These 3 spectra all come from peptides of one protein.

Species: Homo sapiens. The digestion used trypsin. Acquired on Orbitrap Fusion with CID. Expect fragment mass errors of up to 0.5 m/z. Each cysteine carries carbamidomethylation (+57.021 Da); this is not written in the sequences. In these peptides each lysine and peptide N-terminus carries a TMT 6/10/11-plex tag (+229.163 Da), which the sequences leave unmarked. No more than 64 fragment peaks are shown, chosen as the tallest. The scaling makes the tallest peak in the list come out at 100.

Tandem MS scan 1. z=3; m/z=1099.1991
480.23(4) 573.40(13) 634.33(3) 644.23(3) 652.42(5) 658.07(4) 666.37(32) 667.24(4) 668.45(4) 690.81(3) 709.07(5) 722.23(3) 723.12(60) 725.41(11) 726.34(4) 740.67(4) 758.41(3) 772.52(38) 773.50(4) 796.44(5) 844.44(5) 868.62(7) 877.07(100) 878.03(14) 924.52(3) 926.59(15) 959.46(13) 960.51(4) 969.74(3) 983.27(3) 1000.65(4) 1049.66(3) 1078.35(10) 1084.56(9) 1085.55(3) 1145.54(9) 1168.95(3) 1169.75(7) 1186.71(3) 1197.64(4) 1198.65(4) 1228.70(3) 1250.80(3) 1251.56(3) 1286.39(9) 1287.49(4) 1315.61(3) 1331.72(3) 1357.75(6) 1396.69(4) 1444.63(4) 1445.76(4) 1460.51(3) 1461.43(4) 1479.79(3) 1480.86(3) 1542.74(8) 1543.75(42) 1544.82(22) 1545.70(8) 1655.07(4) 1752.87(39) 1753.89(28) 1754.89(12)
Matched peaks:
ion	m/z
y4	725.41
y5 +A	796.44
y6 +Q	924.52
y7 +C	1084.56
y8 +L	1197.64
y9 +C	1357.75
y11 +GQ	1542.74
y13 +PI	1752.87
y13++	877.07
y14++ +V	926.59
y15++ +L	983.27
b5	844.44
b6 +D	959.46
b6++	480.23
b8 +GE	1145.54
b8++	573.40
b9 +W	1331.72
b9++	666.37
b10 +L	1444.63
b10++	723.12
b11 +V	1543.75
b11++	772.52
b18++	1186.71
b19++ +Q	1250.80
b20++ +A	1286.39
y4 isotope	726.34
b6 isotope	960.51
y7 isotope	1085.55
y8 isotope	1198.65
b10 isotope	1445.76
b11 isotope	1544.82
First choice: M(ox)HCAVDGEWLVPIGQCLCQAGYEK - 0.99

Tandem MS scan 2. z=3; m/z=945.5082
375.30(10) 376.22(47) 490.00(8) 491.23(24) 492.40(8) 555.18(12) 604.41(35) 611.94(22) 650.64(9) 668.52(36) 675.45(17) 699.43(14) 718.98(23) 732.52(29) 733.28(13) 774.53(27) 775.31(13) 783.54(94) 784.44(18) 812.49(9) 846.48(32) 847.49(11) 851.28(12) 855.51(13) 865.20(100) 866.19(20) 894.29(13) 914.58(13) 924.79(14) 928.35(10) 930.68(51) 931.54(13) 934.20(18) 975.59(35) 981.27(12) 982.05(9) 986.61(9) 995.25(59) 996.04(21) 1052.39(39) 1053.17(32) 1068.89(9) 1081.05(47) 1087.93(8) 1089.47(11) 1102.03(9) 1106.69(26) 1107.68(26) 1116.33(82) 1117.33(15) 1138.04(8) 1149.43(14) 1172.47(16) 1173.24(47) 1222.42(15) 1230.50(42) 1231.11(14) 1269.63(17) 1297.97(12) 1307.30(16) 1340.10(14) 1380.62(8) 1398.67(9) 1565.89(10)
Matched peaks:
ion	m/z
y1 +K	376.22
y2 +D	491.23
y3 +L	604.41
y4 +A	675.45
y5 +G	732.52
y6 +N	846.48
y7 +E	975.59
y8 +M	1106.69
y9 +Y	1269.63
y10 +E	1398.67
b4++	490.00
b6++ +MI	611.94
b7++ +I	668.52
b8++ +T	718.98
b9 +E	1565.89
b9++	783.54
b10++ +Y	865.20
b11++ +M	930.68
b12++ +E	995.25
b13++ +N	1052.39
b14++ +G	1081.05
b15++ +A	1116.33
b16++ +L	1172.47
b17++ +D	1230.50
y8-NH3	1089.47
y10-H2O	1380.62
b9-H2O++	774.53
y2 isotope	492.40
First choice: YKPMMIITEYMENGALDK - 0.99

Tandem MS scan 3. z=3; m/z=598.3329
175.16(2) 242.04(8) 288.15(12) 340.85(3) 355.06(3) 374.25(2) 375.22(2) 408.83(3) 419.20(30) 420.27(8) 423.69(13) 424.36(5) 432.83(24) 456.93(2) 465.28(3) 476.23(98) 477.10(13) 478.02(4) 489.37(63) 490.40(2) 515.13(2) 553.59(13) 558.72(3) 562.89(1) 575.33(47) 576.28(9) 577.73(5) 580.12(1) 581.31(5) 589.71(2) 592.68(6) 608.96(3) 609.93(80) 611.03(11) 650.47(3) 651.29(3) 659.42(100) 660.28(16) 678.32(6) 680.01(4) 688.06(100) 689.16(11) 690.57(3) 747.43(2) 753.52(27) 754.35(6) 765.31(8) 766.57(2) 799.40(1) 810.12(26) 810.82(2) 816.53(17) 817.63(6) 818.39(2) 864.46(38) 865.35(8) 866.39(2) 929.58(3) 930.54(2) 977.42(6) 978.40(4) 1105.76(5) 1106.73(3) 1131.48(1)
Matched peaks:
ion	m/z
y2 +LR	288.15
y3 +M	419.20
y4 +G	476.23
y5 +V	575.33
y7 +QL	816.53
y7++	408.83
y8 +L	929.58
y8++	465.28
b4	678.32
b5 +S	765.31
b6 +V	864.46
b6++	432.83
b7 +L	977.42
b7++	489.37
b8++ +Q	553.59
b9++ +L	609.93
b10++ +V	659.42
b11++ +G	688.06
b12++ +M	753.52
b13++ +L	810.12
a2	374.25
y3 isotope	420.27
y4 isotope	477.10
y5 isotope	576.28
y7 isotope	817.63
b6 isotope	865.35
y8 isotope	930.54
b7 isotope	978.40
First choice: DGEFSVLQLVGMLR - 0.99

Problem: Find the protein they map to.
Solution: Ephrin type-A receptor 2 (EPHA2, P29317).

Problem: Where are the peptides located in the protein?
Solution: MHCAVDGEWLVPIGQCLCQAGYEK (245-268), YKPMMIITEYMENGALDK (685-702), DGEFSVLQLVGMLR (708-721).

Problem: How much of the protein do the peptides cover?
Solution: The peptides cover 56 of the 976 residues, i.e. 6%.